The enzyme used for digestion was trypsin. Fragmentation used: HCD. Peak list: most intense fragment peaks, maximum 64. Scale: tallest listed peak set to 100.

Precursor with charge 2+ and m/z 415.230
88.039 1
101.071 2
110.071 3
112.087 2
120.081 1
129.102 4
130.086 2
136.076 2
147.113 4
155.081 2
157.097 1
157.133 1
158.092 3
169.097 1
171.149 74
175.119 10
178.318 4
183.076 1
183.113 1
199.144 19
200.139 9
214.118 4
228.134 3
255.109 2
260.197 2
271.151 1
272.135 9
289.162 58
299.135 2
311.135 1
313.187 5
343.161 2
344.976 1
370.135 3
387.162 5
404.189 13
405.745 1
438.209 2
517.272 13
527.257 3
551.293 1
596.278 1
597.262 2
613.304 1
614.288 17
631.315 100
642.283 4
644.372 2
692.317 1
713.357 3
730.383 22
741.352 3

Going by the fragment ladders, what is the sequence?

With a charge of 2+, the precursor at m/z 415.230 amounts to 828.445 Da as a neutral molecule.

We read the y series from the C-terminus, starting from water plus a proton (19.018):
y1 175.119: +156.101 = R
y2 289.162: +114.043 = N
y3 404.189: +115.027 = D
y4 517.272: +113.083 = L/I
y5 631.315: +114.043 = N
y6 730.383: +99.068 = V
Gap between the last y ion and the whole peptide (MH+): 99.07 = V

Stepping through the b ions from the N-terminus, beginning from a proton (1.007):
b2 199.144: +198.137 = maybe V + V
b3 313.187: +114.043 = N

Peptide match VVNIDNR; calc. mass 828.445 Da. The ladders do not distinguish L from I.

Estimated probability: 0.99
Explained peaks: 175.119 is y1; 289.162 is y2; 404.189 is y3; 517.272 is y4; 631.315 is y5; 730.383 is y6; 199.144 is b2; 313.187 is b3; 158.092 is y1-NH3; 271.151 is y2-H2O; 272.135 is y2-NH3; 387.162 is y3-NH3; 613.304 is y5-H2O; 614.288 is y5-NH3; 713.357 is y6-NH3; 171.149 is a2; 200.139 is int(NI-CO); 214.118 is int(VN); 228.134 is int(NI); 343.161 is int(NID); 88.039 is D immonium; 112.087 is R-NH3 immonium